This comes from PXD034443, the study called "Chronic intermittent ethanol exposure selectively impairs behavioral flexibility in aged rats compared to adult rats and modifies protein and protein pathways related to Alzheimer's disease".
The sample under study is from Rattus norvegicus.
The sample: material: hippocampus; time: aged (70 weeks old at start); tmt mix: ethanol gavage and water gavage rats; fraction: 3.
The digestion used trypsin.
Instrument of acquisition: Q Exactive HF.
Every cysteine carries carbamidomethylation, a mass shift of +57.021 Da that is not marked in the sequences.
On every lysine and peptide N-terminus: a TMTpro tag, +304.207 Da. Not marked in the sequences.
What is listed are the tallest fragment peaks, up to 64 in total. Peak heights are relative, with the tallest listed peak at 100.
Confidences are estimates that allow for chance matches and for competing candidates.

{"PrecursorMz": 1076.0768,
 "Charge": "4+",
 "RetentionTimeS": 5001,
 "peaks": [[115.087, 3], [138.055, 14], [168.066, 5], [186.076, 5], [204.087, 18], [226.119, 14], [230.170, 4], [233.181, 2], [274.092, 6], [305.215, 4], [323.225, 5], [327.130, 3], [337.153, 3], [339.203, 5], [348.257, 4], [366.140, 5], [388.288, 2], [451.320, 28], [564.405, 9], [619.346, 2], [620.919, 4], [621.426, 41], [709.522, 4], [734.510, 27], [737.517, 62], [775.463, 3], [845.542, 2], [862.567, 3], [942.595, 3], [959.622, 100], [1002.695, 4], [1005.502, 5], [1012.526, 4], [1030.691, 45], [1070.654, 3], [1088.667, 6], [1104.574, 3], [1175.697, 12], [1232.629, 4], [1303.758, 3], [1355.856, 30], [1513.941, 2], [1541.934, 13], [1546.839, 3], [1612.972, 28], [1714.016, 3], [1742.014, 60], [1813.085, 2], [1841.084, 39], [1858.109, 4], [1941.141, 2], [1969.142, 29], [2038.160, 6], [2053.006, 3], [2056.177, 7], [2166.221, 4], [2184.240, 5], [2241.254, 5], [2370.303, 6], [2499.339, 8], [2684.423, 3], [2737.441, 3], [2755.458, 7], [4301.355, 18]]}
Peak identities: 451.320 [y1] | 564.405 [y2] | 621.426 [y3] | 734.510 [y4] | 862.567 [y5] | 959.622 [y6] | 1088.667 [y7] | 1175.697 [y8] | 1303.758 [y9] | 1546.839 [y11] | 737.517 [b1] | 1030.691 [b4] | 620.919 [b6^2] | 1355.856 [b7] | 1541.934 [b8] | 1612.972 [b9] | 1742.014 [b10] | 1841.084 [b11] | 1969.142 [b12] | 2056.177 [b13] | 2184.240 [b14] | 2241.254 [b15] | 2370.303 [b16] | 2499.339 [b17] | 2684.423 [b19] | 2755.458 [b20] | 845.542 [y5-NH3] | 942.595 [y6-NH3] | 1070.654 [y7-H2O] | 2038.160 [b13-H2O] | 2166.221 [b14-H2O] | 2737.441 [b20-H2O] | 709.522 [a1] | 1002.695 [a4] | 1513.941 [a8] | 1714.016 [a10] | 1813.085 [a11] | 1941.141 [a12] | 226.119 [internal PQ] | 339.203 [internal PQL] | 619.346 [internal PPVPLD] | 305.215 [intact tag]
Peptide call: KPPVPLDWAEVQSQGEEANADQQSEPQLGLK, 99%
Calculated mass: 4300.2797 Da | Error: -0.4 ppm | Explained intensity: 84% | Bond coverage: 25 of 30 | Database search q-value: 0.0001 | Residues the ladder does not order: P2-V4, P5-L6, A18-N19, D21-Q22